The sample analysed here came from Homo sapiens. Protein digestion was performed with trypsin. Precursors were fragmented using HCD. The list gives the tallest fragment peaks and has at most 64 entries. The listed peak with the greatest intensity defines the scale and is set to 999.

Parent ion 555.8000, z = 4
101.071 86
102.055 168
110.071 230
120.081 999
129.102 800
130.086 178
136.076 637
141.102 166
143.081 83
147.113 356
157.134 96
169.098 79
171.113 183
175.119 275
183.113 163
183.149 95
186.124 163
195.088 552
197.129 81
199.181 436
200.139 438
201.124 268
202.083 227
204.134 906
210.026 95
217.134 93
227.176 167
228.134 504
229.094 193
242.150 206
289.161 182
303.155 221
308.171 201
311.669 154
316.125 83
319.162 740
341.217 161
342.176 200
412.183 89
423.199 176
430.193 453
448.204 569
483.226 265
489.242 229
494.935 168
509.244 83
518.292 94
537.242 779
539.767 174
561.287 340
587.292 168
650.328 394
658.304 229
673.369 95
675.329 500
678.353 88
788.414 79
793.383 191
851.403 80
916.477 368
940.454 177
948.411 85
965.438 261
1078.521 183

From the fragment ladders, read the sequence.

Precursor m/z = 555.8000, charge = 4+, neutral mass = 2219.171 Da.

y ions read from the C-terminal end; the starting point is water plus a proton (19.018):
y1 147.113: +128.095 = K
y2 204.134: +57.021 = G
y3 319.162: +115.028 = maybe D
y4 448.204: +129.042 = E
y5 561.287: +113.083 = L/I
y6 675.329: +114.042 = N
y7 788.414: +113.085 = L/I
y 916.477: +128.063 = a mass that would fit Q, or A + G
Remainder from the last y ion to MH+: 1303.70 = a stretch that the mass alone does not identify

b series | from N-terminus | start H+ (1.007):
b2 195.088: +194.081 = a mass that would fit G + H
b3 308.171: +113.083 = L/I
b4 423.199: +115.028 = D
b5 537.242: +114.043 = N
b6 650.328: +113.086 = L/I
b8 851.403: +201.075 = a mass that would fit N + S
b9 965.438: +114.035 = N
b10 1078.521: +113.083 = L/I

Across the two ladders, b 1078.521 to the complement of y 916.477: 226.19 = maybe L/I + L/I

From these steps alone: [gap 194.081]LDNL[gap 201.075]NL[gap 226.19][gap 128.063]LNLE[gap 115.028]GK. Read L as L or I.

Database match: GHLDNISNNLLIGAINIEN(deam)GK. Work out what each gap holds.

GH accounts for the 194.081 gap (calc. 194.080).
SN accounts for the 201.075 gap (calc. 201.075).
LI accounts for the 226.19 gap (calc. 226.168).
GA accounts for the 128.063 gap (calc. 128.059).
N(deam) accounts for the 115.028 gap (calc. 115.027).
Whole peptide: calculated 2219.155 Da, measured 2219.171.

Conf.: good
Labelled peaks: y1 147.11; y2 204.13; y3 319.16; y4 448.20; y5 561.29; y6 675.33; y7 788.41; y9 916.48; b2 195.09; b3 308.17; b4 423.20; b5 537.24; b6 650.33; b8 851.40; b9 965.44; b9++ 483.23; b10 1078.52; b10++ 539.77; y1-H2O 129.10; y1-NH3 130.09; y2-H2O 186.12; y4-H2O 430.19; y6-NH3 658.30; b9-NH3 948.41; a5 509.24; internal-IG 171.11; internal-IS-H2O 183.11; internal-LL-CO 199.18; internal-NI-CO 200.14; internal-IS 201.12; internal-SN 202.08; internal-LL 227.18; internal-NI 228.13; internal-NN 229.09; internal-IGA 242.15; internal-SNN 316.13; internal-NLL 341.22; internal-NNL 342.18; imm. E 102.06; imm. H 110.07